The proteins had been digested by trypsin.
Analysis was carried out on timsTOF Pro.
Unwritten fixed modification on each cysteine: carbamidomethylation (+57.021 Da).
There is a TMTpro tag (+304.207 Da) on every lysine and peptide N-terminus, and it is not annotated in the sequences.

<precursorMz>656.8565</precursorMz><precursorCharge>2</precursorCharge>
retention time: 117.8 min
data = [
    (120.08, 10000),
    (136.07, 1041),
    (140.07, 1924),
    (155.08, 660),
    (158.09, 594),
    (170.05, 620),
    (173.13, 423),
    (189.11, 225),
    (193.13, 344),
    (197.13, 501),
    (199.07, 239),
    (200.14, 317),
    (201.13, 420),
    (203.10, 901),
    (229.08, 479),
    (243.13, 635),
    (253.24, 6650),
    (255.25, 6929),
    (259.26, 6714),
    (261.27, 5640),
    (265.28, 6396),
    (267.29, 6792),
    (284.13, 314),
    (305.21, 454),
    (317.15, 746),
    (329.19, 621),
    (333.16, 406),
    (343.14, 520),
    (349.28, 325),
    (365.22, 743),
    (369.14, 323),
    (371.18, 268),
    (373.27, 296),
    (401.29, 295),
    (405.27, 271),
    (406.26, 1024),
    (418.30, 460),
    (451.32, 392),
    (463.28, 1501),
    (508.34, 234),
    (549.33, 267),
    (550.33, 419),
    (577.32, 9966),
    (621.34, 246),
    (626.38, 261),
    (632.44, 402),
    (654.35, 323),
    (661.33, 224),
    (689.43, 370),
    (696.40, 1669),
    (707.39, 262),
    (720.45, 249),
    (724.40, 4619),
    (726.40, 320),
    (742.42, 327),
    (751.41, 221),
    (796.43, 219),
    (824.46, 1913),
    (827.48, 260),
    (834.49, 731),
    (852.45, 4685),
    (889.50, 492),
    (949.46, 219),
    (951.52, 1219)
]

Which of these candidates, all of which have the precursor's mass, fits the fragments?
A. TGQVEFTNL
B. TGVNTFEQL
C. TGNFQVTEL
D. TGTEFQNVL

Answer: C

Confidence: 0.95
Matched peaks: [(406.26, "b1"), (463.28, "b2"), (577.32, "b3"), (724.40, "b4"), (852.45, "b5"), (951.52, "b6"), (243.13, "y2-18"), (549.33, "a3"), (696.40, "a4"), (824.46, "a5"), (120.08, "Imm-F"), (305.21, "intact tag")]